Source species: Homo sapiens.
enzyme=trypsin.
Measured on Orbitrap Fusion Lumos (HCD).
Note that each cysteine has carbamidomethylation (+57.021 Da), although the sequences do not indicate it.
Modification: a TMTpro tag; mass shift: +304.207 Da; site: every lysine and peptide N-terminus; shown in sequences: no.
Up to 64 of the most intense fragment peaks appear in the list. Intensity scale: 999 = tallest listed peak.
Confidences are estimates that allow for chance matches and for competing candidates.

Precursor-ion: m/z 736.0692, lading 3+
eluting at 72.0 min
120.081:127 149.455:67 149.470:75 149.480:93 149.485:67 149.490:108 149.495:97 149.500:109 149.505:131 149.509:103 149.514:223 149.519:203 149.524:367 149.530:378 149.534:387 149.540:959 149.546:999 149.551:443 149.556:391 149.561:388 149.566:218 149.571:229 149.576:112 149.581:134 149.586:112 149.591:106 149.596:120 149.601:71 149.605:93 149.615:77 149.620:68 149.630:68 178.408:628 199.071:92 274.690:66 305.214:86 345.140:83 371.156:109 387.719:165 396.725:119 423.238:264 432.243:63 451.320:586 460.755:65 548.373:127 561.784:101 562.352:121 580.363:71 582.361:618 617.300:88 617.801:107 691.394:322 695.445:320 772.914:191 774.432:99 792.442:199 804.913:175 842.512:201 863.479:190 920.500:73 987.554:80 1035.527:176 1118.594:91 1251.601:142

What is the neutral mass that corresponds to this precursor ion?
2205.186 Da [(m/z − 1.00728) × 3].

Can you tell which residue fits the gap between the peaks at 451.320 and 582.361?
The peaks are 131.041 apart, matching methionine (M) with residue mass 131.040.

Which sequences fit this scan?
ASVETAGDSELFLMK
Confidence: 99%

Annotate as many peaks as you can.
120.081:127[immonium F] 149.455:67[n/a] 149.470:75[n/a] 149.480:93[n/a] 149.485:67[n/a] 149.490:108[n/a] 149.495:97[n/a] 149.500:109[n/a] 149.505:131[n/a] 149.509:103[n/a] 149.514:223[n/a] 149.519:203[n/a] 149.524:367[n/a] 149.530:378[n/a] 149.534:387[n/a] 149.540:959[n/a] 149.546:999[n/a] 149.551:443[n/a] 149.556:391[n/a] 149.561:388[n/a] 149.566:218[n/a] 149.571:229[n/a] 149.576:112[n/a] 149.581:134[n/a] 149.586:112[n/a] 149.591:106[n/a] 149.596:120[n/a] 149.601:71[n/a] 149.605:93[n/a] 149.615:77[n/a] 149.620:68[n/a] 149.630:68[n/a] 178.408:628[n/a] 199.071:92[n/a] 274.690:66[n/a] 305.214:86[whole tag] 345.140:83[TAGD internal] 371.156:109[n/a] 387.719:165[n/a] 396.725:119[n/a] 423.238:264[n/a] 432.243:63[n/a] 451.320:586[y1] 460.755:65[n/a] 548.373:127[n/a] 561.784:101[n/a] 562.352:121[b3] 580.363:71[n/a] 582.361:618[y2] 617.300:88[n/a] 617.801:107[n/a] 691.394:322[b4] 695.445:320[y3] 772.914:191[n/a] 774.432:99[b5-H2O] 792.442:199[b5] 804.913:175[n/a] 842.512:201[y4] 863.479:190[b6] 920.500:73[b7] 987.554:80[n/a] 1035.527:176[b8] 1118.594:91[n/a] 1251.601:142[b10]

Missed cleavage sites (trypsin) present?
None were missed.

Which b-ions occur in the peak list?
b3, b4, b5, b6, b7, b8 and b10.

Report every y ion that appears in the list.
y1, y2, y3 and y4.